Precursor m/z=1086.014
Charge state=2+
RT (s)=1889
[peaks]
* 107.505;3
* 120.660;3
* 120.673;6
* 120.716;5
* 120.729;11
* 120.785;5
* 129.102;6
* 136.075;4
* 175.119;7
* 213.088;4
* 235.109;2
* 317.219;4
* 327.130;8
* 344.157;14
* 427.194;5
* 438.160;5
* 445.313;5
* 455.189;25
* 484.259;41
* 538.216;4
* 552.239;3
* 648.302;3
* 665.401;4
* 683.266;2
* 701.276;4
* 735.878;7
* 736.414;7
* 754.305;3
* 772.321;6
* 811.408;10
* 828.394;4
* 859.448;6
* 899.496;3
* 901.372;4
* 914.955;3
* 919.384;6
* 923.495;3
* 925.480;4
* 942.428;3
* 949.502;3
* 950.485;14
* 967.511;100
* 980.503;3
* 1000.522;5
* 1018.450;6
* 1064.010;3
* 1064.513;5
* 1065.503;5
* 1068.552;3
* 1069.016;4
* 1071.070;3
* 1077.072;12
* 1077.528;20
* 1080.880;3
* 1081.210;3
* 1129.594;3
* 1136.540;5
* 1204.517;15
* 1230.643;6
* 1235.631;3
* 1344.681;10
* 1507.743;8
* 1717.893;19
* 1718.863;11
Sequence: YASSYEAFVADPQYRFTR
Confidence: probable, 90%
PTMs: none
Chemical formula: C100H139N25O30
Share of listed intensity explained: 37%
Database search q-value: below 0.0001
Protein: ErfK/YbiS/YcfS/YnhG family protein (Amuc_0515, B2UNY3)
Residues: 39-56
Species: Akkermansia muciniphila
Neutral mass: 2170.013 Da
Order taken from the database: Y1-A2, S3-E6, A10-D11, P12-T17
Matched peaks:
| m/z | ion |
|---|---|
| 136.075 | Y immonium |
| 175.119 | y1 |
| 235.109 | b2 |
| 683.266 | b6-H2O |
| 701.276 | b6 |
| 735.878 | y12++ |
| 754.305 | b7-H2O |
| 772.321 | b7 |
| 901.372 | b8-H2O |
| 919.384 | b8 |
| 949.502 | y7-H2O |
| 950.485 | y7-NH3 |
| 967.511 | y7 |
| 1018.450 | b9 |
| 1065.503 | y8-NH3 |
| 1136.540 | y9-NH3 |
| 1204.517 | b11 |

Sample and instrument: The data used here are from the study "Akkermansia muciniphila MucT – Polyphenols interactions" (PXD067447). The sample was prepared from Akkermansia muciniphila ATCC BAA-835. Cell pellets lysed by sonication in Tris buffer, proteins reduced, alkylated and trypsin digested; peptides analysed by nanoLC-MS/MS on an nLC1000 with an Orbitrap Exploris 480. Recorded for this sample: strain: MucT (ATCC BAA-835); material: cells; medium: basal medium; treatment: vehicle control; time: 12 h. Digested with trypsin. Fragment spectra were generated by HCD and measured on Orbitrap Exploris 480.